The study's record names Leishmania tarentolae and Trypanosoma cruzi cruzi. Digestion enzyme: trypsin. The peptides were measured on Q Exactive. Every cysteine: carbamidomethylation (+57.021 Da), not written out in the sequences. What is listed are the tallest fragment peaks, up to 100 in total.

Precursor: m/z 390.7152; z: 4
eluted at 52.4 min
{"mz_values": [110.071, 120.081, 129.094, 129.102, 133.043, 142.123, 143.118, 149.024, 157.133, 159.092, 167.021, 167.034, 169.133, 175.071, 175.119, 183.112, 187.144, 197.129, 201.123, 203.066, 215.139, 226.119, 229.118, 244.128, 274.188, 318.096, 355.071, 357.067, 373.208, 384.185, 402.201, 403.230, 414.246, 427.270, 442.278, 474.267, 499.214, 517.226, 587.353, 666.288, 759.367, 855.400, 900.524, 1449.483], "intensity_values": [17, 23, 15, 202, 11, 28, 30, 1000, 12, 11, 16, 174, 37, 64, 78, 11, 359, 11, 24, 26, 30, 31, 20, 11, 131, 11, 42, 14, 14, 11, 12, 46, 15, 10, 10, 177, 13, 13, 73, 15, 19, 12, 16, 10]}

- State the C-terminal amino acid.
  It is arginine (R).

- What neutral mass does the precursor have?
  Mass (neutral) 1558.832 Da, computed as (m/z − 1.00728) × 4.

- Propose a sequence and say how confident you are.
  TLDSDKANKLAEVR
Chance of being right: 99%

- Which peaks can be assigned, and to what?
  187.144,a2
474.267,y4
274.188,y2
175.119,y1
587.353,y5
403.230,y3
215.139,b2
900.524,y8
402.201,internal-SDKA
197.129,b2-H2O
318.096,internal-DSD
442.278,internal-KANK
427.270,internal-ANKL